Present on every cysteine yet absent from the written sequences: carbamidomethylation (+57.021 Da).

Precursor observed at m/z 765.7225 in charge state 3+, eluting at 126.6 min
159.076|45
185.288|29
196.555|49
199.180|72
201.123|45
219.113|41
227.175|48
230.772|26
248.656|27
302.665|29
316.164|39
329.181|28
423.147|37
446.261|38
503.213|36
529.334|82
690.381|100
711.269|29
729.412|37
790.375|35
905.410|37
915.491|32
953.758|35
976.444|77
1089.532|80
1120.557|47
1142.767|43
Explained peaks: 199.180 (a2) | 227.175 (b2) | 316.164 (internal PFA) | 329.181 (internal SQL) | 446.261 (y4) | 690.381 (y6) | 1120.557 (y10)
Match: LLGSEAEFSQLSNTQPFAIDK
ID confidence: 0.60
Also possible: something else (prob. 0.40)
Precursor neutral mass: 2294.146 Da

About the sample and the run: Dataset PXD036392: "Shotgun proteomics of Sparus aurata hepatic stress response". Sample organism: Sparus aurata. Conditions of this sample: material: liver; trial: net handling; time: 45 days. Proteins were proteolysed with trypsin. The data come from Q Exactive.